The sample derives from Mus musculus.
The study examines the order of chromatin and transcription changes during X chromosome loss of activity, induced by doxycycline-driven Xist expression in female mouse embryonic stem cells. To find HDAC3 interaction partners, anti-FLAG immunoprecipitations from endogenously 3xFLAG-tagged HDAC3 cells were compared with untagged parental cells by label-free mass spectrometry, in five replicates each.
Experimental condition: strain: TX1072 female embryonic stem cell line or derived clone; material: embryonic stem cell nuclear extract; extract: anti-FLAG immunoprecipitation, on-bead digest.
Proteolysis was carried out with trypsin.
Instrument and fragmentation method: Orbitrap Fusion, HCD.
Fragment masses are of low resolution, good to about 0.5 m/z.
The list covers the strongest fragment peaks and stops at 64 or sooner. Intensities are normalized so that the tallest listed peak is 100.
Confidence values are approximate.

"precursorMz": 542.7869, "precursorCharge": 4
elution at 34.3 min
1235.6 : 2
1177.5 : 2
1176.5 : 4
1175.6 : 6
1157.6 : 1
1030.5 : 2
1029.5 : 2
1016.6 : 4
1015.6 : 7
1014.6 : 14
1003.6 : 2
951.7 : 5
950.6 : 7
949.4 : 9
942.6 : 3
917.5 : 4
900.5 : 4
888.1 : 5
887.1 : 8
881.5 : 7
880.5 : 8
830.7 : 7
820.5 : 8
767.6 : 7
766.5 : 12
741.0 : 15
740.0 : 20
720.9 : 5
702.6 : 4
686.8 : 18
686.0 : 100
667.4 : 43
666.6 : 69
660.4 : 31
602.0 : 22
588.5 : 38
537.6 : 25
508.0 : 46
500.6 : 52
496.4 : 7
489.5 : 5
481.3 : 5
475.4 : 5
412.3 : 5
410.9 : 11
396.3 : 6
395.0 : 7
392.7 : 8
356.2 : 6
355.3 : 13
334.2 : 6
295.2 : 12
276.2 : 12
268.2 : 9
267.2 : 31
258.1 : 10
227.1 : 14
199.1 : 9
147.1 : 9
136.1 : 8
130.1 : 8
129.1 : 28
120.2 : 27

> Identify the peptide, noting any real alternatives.
IGPQLKELNPEEGKMVEEK - confident

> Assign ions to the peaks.
  147.1 y1
  276.2 y2
  820.5 y7
  410.9 y7++
  949.4 y8
  475.4 y8++
  1175.6 y10
  588.5 y10++
  392.7 y10+++
  830.7 y14++
  887.1 y15++
  686.0 y18+++
  396.3 b4
  129.1 y1-H2O
  258.1 y2-H2O
  481.3 a5
  666.6 y17+++ or b12-NH3++
  766.5 b7 or y13++
  950.6 y8 isotope
  1176.5 y10 isotope

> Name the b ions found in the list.
b4.

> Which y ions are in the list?
y1, y2, y7, y8, y10, y14, y15 and y18.

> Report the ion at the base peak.
The m/z 686.0 peak is y18+++, meaning the last 18 residues (GPQLKELNPEEGKMVEEK), charge 3+.

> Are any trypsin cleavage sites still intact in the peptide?
Yes, 2; the enzyme did not cut after K6 and K14.